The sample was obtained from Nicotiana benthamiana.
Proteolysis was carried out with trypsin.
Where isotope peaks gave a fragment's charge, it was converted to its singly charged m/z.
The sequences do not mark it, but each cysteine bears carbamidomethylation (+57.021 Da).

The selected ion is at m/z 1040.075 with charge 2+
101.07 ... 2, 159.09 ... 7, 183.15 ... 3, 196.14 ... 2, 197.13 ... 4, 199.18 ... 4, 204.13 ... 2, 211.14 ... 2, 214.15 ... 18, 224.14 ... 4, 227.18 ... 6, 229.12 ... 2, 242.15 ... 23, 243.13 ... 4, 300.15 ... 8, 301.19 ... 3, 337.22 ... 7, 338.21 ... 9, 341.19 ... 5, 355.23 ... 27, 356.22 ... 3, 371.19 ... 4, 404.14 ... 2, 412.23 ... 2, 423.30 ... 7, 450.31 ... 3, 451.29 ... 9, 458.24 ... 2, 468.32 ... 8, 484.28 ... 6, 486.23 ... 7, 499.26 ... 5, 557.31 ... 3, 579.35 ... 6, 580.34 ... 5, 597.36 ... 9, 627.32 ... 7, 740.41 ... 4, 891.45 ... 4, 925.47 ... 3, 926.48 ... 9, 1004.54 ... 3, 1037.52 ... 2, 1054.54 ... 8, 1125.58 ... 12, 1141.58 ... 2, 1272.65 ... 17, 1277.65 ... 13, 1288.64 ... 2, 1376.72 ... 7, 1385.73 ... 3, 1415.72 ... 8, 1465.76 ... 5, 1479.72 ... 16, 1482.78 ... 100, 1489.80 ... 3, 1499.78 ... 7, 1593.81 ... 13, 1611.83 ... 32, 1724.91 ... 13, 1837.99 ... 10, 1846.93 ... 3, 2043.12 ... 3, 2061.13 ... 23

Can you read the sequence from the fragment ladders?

From precursor m/z 1040.075 and charge 2+, the neutral mass comes to 2078.135 Da.

y fragments, read from the C-terminus, starting with one water and one proton (19.018):
y2 204.13: +185.11 = perhaps G + K (order unknown)
y3 341.19: +137.06 = H
y4 412.23: +71.04 = A
y5 499.26: +87.03 = S
y6 627.32: +128.06 = Q
y7 740.41: +113.09 = L/I
y8 926.48: +186.07 = W
y9 1054.54: +128.06 = Q
y10 1125.58: +71.04 = A
y11 1272.65: +147.07 = F
y12 1385.73: +113.08 = L/I
y13 1482.78: +97.05 = P
y14 1611.83: +129.05 = E
y15 1724.91: +113.08 = L/I
y16 1837.99: +113.08 = L/I
Beyond the last y ion, up to the whole peptide (MH+): 241.15 = perhaps L/I + Q (order unknown)

b series, reading in from the N-terminus, initial value a proton (1.007):
b2 242.15: +241.14 = perhaps L/I + Q (order unknown)
b3 355.23: +113.08 = L/I
b4 468.32: +113.09 = L/I
b5 597.36: +129.04 = E

Reading, N- to C-terminus: <241.14>LLEPLFAQWLQSAH<185.11> (unresolved stretches are given as masses). Leu and Ile weigh the same, so both are written L.

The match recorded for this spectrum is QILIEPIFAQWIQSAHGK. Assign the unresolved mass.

Gap 241.14 -> QI (241.143)
Gap 185.11 -> GK (185.116)
Calculated mass 2078.131 Da; observed 2078.135 Da.

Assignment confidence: secure, 99%
Interpreted peaks: 101.07: a1; 159.09: Imm-W; 183.15: PI-28 internal; 199.18: IL-28 internal; 204.13: y2; 211.14: PI internal; 214.15: a2; 224.14: b2-18; 227.18: IL internal; 242.15: b2; 243.13: IE internal; 337.22: b3-18; 338.21: b3-17; 341.19: y3; 355.23: b3; 356.22: LIE internal; 412.23: y4; 450.31: b4-18; 451.29: b4-17; 468.32: b4; 499.26: y5; 557.31: PIFAQ internal; 579.35: b5-18; 580.34: b5-17; 597.36: b5; 627.32: y6; 740.41: y7; 926.48: y8; 1037.52: y9-17; 1054.54: y9; 1125.58: y10; 1272.65: y11; 1385.73: y12; 1465.76: y13-17; 1482.78: y13; 1593.81: y14-18; 1611.83: y14; 1724.91: y15; 1837.99: y16